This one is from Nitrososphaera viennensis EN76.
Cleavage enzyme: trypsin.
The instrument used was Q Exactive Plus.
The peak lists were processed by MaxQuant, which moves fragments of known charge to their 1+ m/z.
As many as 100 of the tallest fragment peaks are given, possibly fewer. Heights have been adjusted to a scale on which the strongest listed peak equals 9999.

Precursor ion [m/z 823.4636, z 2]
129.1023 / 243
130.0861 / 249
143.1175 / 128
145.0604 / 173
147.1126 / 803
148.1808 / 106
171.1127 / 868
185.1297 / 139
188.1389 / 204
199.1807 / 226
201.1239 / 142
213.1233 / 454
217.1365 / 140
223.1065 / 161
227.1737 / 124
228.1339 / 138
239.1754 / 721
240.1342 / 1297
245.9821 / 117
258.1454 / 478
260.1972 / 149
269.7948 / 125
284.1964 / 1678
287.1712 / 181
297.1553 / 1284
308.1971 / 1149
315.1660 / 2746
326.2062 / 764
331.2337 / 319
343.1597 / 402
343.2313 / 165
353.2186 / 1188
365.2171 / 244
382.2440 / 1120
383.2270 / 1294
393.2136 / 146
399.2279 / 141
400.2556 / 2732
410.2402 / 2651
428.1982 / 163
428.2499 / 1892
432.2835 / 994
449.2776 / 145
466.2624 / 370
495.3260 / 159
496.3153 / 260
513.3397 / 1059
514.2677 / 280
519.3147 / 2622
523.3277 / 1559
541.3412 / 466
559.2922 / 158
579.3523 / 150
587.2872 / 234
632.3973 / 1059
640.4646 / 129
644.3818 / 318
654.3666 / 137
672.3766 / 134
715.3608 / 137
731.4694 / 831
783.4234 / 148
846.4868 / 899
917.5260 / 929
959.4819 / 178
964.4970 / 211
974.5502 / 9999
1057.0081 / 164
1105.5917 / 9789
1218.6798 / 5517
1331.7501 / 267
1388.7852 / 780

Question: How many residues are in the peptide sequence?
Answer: Peptide length = 17 residues.

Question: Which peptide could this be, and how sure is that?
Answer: GSLGLLMGADVISTALK, firm, 99%

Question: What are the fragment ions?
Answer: y1-H2O+ (129.1023), y1-NH3+ (130.0861), LG-CO internal (143.1175), b2+ (145.0604), y1+ (147.1126), LG internal (171.1127), AL internal (185.1297), LL-CO internal (199.1807), SL internal (201.1239), LL internal (227.1737), b3-H2O+ (240.1342), b3+ (258.1454), y2+ (260.1972), LGL internal (284.1964), a4+ (287.1712), b4-H2O+ (297.1553), b4+ (315.1660), y3+ (331.2337), GADV internal (343.1597), a5+ (400.2556), b5-H2O+ (410.2402), b5+ (428.2499), y4+ (432.2835), a6+ (513.3397), y5+ (519.3147), b6-H2O+ (523.3277), b6+ (541.3412), y6+ (632.3973), a7+ (644.3818), b7-H2O+ (654.3666), b7+ (672.3766), y7+ (731.4694), y8+ (846.4868), y9+ (917.5260), y10+ (974.5502), y11+ (1105.5917), y12+ (1218.6798), y13+ (1331.7501), y14+ (1388.7852)

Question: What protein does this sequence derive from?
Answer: 2,3-bisphosphoglycerate-independent phosphoglycerate mutase (apgM, A0A060HI05), residues 413 to 429.

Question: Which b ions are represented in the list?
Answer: b2, b3, b4, b5, b6 and b7.

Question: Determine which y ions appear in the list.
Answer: y1, y2, y3, y4, y5, y6, y7, y8, y9, y10, y11, y12, y13 and y14.

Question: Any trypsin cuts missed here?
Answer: No missed cleavages.